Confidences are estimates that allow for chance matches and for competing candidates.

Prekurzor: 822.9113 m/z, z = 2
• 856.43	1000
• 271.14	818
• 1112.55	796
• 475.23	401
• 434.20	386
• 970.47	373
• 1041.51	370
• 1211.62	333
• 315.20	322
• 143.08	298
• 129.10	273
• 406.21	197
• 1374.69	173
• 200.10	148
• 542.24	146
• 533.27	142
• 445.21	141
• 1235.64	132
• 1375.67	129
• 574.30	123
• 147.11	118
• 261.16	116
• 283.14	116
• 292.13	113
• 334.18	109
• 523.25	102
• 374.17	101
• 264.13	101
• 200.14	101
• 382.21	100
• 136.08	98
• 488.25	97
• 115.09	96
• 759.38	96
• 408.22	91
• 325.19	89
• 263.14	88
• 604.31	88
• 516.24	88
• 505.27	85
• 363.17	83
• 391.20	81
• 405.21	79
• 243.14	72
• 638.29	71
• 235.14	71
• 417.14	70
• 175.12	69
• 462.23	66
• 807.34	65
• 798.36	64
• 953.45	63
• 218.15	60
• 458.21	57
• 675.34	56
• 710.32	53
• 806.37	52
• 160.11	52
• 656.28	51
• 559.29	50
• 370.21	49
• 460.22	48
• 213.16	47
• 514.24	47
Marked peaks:
* 147.11 = y1 +K
* 218.15 = y2 +A
* 315.20 = y3 +P
* 475.23 = y4 +C[Carbamidomethyl]
* 574.30 = y5 +V
* 759.38 = y7 +GQ
* 856.43 = y8 +P
* 970.47 = y9 +N
* 1041.51 = y10 +A
* 1112.55 = y11 +A
* 1211.62 = y12 +V
* 1374.69 = y13 +Y
* 143.08 = b2 +AA
* 271.14 = b3 +Q
* 434.20 = b4 +Y
* 533.27 = b5 +V
* 604.31 = b6 +A
* 675.34 = b7 +A
* 129.10 = y1-H2O
* 200.14 = y2-H2O
* 458.21 = y4-NH3
* 953.45 = y9-NH3
* 516.24 = b5-NH3
* 115.09 = a2
* 243.14 = a3
* 406.21 = a4
* 505.27 = a5
* 200.10 = int. AQ
* 235.14 = int. YV-CO
* 263.14 = int. YV
* 264.13 = int. QY-CO
* 283.14 = int. ANP
* 292.13 = int. QY
* 334.18 = int. YVA
* 363.17 = int. AQY
* 382.21 = int. PGQV
* 391.20 = int. QYV
* 405.21 = int. YVAA
* 462.23 = int. AQYV
* 542.24 = int. PGQVC[Carbamidomethyl]
* 136.08 = imm. Y
Peptide call: AAQYVAANPGQVC[Carbamidomethyl]PAK
How sure: very strong
Calculated monoisotopic mass: 1643.8090 Da
Bond coverage: 13 of 15
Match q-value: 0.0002
Measured neutral mass: 1643.808 Da

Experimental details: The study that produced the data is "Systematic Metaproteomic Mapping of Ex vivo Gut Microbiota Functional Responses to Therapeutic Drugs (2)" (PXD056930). The study tests how 312 therapeutic compounds affect the metaproteomes of six ex vivo cultured human gut microbiota, looking at functional redundancy and antimicrobial resistance proteins. This deposit holds two label-free runs from the drug-screen plates. Conditions of this sample: organism: human gut metagenome; material: feces (ex vivo cultured gut microbiota). enzyme=trypsin. Fragmentation was carried out by HCD, with Orbitrap Exploris 480 as the instrument.